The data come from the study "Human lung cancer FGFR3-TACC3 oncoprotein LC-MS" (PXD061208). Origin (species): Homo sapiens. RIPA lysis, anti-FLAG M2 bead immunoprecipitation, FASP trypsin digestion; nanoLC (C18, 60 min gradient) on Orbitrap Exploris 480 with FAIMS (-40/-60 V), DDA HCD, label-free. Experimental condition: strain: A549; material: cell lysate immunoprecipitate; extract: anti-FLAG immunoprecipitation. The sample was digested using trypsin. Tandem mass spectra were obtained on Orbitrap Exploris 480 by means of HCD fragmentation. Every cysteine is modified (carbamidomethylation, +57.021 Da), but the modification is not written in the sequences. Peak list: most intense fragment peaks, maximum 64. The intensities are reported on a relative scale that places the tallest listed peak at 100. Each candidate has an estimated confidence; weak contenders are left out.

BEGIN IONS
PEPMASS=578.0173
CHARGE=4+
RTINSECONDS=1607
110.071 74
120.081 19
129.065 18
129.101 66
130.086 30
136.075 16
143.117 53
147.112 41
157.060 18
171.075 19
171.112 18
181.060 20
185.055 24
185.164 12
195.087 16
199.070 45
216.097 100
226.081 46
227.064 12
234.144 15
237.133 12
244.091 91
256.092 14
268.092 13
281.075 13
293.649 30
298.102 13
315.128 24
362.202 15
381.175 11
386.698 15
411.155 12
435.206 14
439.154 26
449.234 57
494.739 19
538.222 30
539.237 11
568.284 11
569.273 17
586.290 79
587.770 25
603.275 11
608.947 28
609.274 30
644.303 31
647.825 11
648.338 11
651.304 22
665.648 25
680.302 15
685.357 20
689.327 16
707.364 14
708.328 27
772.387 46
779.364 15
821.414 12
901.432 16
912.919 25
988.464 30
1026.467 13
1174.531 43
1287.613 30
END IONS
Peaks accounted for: {"147.11": "y1", "234.14": "y2", "362.20": "y4", "449.23": "y5", "586.29": "y6", "293.65": "y6++", "685.36": "y7", "772.39": "y8", "386.70": "y8++", "901.43": "y9", "988.46": "y10", "494.74": "y10++", "1174.53": "y12", "587.77": "y12++", "1287.61": "y13", "644.30": "y13++", "912.92": "y18++", "608.95": "y18+++", "665.65": "y20+++", "689.33": "y21+++", "244.09": "b2", "315.13": "b3", "129.10": "y1-H2O", "130.09": "y1-NH3", "568.28": "y6-H2O", "226.08": "b2-H2O", "227.06": "b2-NH3", "298.10": "b3-NH3", "216.10": "a2", "129.07": "internal-AG", "143.12": "internal-GI-CO", "171.11": "internal-GI", "195.09": "internal-GH", "237.13": "internal-HV", "439.15": "internal-DEGH", "110.07": "imm(H)"}
Match: NEAGIDEGHVIGESESVHSGASK
Est. probability: 0.99
Elemental formula: C94H149N29O39
Intensity explained: 71%
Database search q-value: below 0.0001
Protein match: Isoform 4 of Microtubule-associated protein 4 (MAP4, P27816-4)
Protein positions: 146-168
Residues the ladder does not order: N1-E2, G4-I5, D6-V10, G12-E13, G20-A21